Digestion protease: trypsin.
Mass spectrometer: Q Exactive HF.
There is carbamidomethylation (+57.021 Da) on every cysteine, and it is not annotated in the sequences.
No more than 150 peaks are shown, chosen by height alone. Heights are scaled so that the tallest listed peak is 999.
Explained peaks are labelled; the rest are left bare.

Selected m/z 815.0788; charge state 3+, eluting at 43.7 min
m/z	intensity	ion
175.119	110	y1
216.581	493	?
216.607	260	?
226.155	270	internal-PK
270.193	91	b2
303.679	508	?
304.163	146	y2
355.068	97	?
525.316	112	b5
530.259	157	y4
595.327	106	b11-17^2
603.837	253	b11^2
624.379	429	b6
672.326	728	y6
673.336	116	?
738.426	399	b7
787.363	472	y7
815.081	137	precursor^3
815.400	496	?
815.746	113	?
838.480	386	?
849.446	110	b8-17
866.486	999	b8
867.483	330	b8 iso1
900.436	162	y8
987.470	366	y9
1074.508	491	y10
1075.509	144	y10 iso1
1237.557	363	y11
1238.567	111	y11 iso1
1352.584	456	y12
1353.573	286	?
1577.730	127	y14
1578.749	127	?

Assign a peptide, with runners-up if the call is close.
RLPSAVNQPKDYSSIDAAPEER (confidence 0.99)

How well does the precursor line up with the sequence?
Referenced to the computed m/z of 815.0786, the error is +0.3 ppm.

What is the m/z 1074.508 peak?
m/z 1074.508 is assigned as y10, that is, the last 10 residues (SSIDAAPEER), charge 1+.